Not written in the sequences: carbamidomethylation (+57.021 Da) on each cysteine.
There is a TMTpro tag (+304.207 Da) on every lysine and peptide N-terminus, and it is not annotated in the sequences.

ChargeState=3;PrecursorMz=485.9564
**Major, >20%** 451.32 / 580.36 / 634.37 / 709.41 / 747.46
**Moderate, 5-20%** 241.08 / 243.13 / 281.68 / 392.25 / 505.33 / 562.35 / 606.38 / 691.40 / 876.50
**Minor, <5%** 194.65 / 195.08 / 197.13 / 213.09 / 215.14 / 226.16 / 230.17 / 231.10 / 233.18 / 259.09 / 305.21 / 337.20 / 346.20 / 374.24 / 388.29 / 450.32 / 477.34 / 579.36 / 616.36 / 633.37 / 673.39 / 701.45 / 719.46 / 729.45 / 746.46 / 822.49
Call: SLEIEEK 99%
Precursor mass error: -0.3 ppm; Intensity explained: 91%; Cleavages seen: 6 of 6; Observed mass: 1454.847 Da
Matched peaks:
634.37  b3
451.32  y1
580.36  y2
747.46  b4
709.41  y3
505.33  b2
691.40  y3-H2O
392.25  b1
876.50  b5
562.35  y2-H2O
281.68  y2-H2O(2+)
606.38  a3
241.08  int(EE-H2O)
243.13  int(LE)
215.14  int(LE-CO)
305.21  intact tag
226.16  y1(2+)
719.46  a4
259.09  int(EE)
822.49  y4
477.34  a2
346.20  y3-H2O(2+)
729.45  b4-H2O
231.10  int(EE-CO)
616.36  b3-H2O

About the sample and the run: Organism: Mus musculus. Conditions of this sample: extract: streptavidin-enriched biotinylated proteins; fraction: fraction 4. The peptides result from digestion with trypsin. Tandem mass spectra were obtained by HCD.